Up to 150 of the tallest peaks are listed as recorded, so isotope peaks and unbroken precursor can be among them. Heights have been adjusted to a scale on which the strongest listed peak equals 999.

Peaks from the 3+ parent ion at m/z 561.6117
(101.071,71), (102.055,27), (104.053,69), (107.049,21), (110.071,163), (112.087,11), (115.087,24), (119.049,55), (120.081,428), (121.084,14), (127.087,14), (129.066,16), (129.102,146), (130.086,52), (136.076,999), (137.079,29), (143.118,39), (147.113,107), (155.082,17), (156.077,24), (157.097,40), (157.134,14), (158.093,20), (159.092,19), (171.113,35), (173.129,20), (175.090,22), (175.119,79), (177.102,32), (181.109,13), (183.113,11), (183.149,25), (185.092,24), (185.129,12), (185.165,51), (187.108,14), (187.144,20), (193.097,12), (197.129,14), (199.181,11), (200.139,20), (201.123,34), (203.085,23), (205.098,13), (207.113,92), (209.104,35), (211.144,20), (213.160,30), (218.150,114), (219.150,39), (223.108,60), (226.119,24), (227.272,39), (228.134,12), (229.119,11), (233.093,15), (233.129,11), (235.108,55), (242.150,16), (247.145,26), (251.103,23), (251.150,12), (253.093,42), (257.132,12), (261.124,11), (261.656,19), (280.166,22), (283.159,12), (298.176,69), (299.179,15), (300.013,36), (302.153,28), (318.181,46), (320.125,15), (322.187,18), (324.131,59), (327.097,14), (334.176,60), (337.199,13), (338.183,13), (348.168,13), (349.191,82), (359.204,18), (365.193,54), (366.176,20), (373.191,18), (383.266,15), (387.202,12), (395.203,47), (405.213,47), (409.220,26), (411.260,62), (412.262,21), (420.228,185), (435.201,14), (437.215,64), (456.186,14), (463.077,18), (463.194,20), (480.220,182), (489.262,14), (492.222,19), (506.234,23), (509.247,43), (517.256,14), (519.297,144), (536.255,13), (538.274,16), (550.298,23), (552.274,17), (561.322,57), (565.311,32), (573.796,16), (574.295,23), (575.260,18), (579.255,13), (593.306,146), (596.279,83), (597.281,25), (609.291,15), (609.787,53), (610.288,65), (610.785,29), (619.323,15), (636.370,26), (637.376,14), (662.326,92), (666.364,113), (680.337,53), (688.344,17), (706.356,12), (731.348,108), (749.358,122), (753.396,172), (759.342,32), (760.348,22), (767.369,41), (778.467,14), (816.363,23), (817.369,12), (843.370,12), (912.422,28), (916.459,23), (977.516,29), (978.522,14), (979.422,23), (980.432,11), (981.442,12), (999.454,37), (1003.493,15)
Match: (+43.01)-IAHDISSYSFVAMAK
Match confidence: 0.85
PTMs: carbamylation on the N-terminus
Precursor mass error: -0.1 ppm
Matched intensity: 66%
Bond coverage: 14 of 14
Peak identities:
  104.053 Imm-M
  110.071 Imm-H
  120.081 Imm-F
  121.084 Imm-F M+1
  129.102 a1
  130.086 y1-NH3
  136.076 Imm-Y
  137.079 Imm-Y M+1
  143.118 internal VA-CO
  147.113 y1
  157.097 b1
  171.113 internal VA
  175.090 internal AM-CO
  181.109 internal AH-CO
  200.139 a2
  201.123 y2-NH3
  203.085 internal AM
  207.113 internal SF-CO
  209.104 internal AH
  218.150 y2
  219.150 internal FV-CO
  223.108 internal SY-CO
  228.134 b2
  229.119 internal DI
  233.093 internal SY-H2O
  235.108 internal SF
  247.145 internal FV
  251.103 internal SY
  253.093 internal HD
  302.153 internal VAM
  318.181 internal FVA
  324.131 internal AHD
  334.176 internal SFV
  337.199 a3
  349.191 y3
  365.193 b3
  366.176 internal HDI
  373.191 internal VAMA
  405.213 internal SFVA
  420.228 y4
  437.215 internal AHDI
  480.220 b4
  519.297 y5
  565.311 a5
  593.306 b5
  662.326 b6-H2O
  666.364 y6
  680.337 b6
  749.358 b7-H2O
  753.396 y7
  767.369 b7
  912.422 b8-H2O
  916.459 y8
  999.454 b9-H2O
  1003.493 y9

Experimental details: Digestion was done with trypsin. Spectra were acquired by HCD fragmentation.